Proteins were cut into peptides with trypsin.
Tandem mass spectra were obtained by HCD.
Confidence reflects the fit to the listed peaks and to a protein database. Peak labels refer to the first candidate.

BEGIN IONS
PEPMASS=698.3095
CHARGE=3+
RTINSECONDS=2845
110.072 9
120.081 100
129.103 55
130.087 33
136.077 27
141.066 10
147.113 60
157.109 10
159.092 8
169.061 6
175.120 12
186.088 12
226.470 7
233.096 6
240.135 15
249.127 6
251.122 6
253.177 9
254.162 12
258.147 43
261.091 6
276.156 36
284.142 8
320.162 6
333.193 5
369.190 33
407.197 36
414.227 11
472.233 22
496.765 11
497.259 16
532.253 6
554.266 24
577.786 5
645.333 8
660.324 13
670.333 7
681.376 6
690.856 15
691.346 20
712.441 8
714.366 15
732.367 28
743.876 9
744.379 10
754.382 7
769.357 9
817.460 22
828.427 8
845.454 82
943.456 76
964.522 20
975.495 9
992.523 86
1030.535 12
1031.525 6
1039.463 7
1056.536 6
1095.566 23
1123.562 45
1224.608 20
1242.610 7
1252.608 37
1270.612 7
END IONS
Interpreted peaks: 175.120 y1 +R; 497.259 y4 +HAN; 660.324 y5 +Y; 943.456 y7 +PW; 472.233 y7++; 1056.536 y8 +I; 186.088 b2 +AN; 157.109 y1-H2O; 169.061 b2-NH3; 110.072 imm H; 120.081 imm F; 136.077 imm Y; 159.092 imm W
Best hit: ANDGDDNSTFIPWYHANR
Reliability: 90%
Competing matches: nothing close
Elemental formula: C91H125N27O31
Theoretical neutral mass: 2091.9035 Da
Bonds covered: 6 of 17
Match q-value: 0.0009
Order not fixed by the main ion series: A1-N2, D3-F10, P12-W13, H15-N17